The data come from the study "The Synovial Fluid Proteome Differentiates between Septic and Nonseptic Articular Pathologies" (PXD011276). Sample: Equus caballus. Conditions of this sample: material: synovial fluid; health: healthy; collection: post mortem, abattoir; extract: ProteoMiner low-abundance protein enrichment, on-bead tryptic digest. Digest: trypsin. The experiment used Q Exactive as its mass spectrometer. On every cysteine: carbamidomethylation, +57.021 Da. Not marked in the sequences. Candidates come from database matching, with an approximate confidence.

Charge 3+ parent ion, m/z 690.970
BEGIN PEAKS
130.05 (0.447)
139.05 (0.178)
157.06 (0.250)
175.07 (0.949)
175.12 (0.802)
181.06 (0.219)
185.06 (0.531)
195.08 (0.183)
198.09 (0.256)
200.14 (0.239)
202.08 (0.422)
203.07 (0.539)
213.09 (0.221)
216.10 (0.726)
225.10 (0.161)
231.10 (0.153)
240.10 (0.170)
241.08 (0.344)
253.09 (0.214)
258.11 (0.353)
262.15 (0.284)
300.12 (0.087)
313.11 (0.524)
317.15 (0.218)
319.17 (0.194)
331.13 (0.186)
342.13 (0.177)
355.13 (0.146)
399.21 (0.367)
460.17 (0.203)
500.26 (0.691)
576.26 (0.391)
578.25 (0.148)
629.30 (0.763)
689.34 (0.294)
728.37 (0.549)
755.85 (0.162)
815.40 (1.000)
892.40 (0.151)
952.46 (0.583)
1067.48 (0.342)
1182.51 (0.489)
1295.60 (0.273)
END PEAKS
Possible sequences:
#1 DSQETSQLDDHSVETHSR (prob. 0.99)
Mods: none; Elemental formula: C81H127N27O37; Cleavages seen: 15 of 17; From protein: Secreted phosphoprotein 1 (SPP1, F7AYC1); Protein positions: 222-239; Taxon: Equus caballus; Observed mass: 2069.888 Da; Order taken from the database: D1-S2, S6-Q7
Assigned peaks: {"y1": 175.12, "y2": 262.15, "y3": 399.21, "y4": 500.26, "y5": 629.30, "y6": 728.37, "y7": 815.40, "y8": 952.46, "y9": 1067.48, "y10": 1182.51, "y11": 1295.60, "y13++": 755.85, "b2": 203.07, "b3": 331.13, "b4": 460.17, "b2-H2O": 185.06, "b3-H2O": 313.11, "a2": 175.07, "SQ-H2O internal": 198.09, "ET-H2O internal": 213.09, "SQ internal": 216.10, "HS internal": 225.10, "ET internal": 231.10, "QE-H2O internal": 240.10, "DH internal": 253.09, "QE internal": 258.11, "TSQ internal": 317.15}